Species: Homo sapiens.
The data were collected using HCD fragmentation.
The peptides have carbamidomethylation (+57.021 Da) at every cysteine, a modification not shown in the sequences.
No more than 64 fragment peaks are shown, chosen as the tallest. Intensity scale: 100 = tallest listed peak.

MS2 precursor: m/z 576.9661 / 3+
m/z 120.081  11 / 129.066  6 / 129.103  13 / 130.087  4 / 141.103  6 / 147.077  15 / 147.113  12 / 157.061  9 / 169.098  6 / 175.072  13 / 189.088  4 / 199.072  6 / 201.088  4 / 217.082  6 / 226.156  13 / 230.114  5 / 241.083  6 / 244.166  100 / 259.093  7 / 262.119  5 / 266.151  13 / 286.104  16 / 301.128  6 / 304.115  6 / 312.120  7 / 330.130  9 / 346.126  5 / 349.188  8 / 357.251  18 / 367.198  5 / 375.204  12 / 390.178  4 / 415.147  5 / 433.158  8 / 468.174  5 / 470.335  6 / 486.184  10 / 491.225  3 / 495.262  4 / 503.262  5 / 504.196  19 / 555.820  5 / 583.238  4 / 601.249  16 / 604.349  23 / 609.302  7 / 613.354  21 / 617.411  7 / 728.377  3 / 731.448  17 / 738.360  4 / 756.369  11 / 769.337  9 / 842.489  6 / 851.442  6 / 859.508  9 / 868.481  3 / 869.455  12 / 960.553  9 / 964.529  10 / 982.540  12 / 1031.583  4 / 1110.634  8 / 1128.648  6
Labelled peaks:
147.113: y1 +K
244.166: y2 +P
357.251: y3 +I
470.335: y4 +I
617.411: y5 +F
731.448: y6 +N
859.508: y7 +Q
960.553: y8 +T
1031.583: y9 +A
1128.648: y10 +P
613.354: y11^2+ +P
175.072: b2 +SS
304.115: b3 +E
433.158: b4 +E
504.196: b5 +A
601.249: b6 +P
769.337: b8 +PA
129.103: y1-18
130.087: y1-17
226.156: y2-18
1110.634: y10-18
555.820: y10-18^2+
604.349: y11-18^2+
157.061: b2-18
286.104: b3-18
415.147: b4-18
486.184: b5-18
583.238: b6-18
147.077: a2
141.103: int AP-28
169.098: int AP
189.088: int SE-28
199.072: int SE-18
201.088: int EA
217.082: int SE
230.114: int TQ
241.083: int EE-18
259.093: int EE
262.119: int NF
266.151: int APP
312.120: int EEA-18
330.130: int EEA
346.126: int SEE
367.198: int PPAT
375.204: int NFI
390.178: int QNF
491.225: int TQNF
495.262: int PPATQ
503.262: int QNFI
609.302: int PPATQN
120.081: immonium F
ID: SSEEAPPATQNFIIPK [0.99]
Theoretical neutral mass: 1727.8730 Da
Mass error: +2.0 ppm
Explained intensity: 86%
Bond coverage: 14 of 15
Source protein: Serine/threonine-protein phosphatase 2A activator (PTPA, Q15257)
Residues: 12-27
Taxon: Homo sapiens
Order taken from the database: none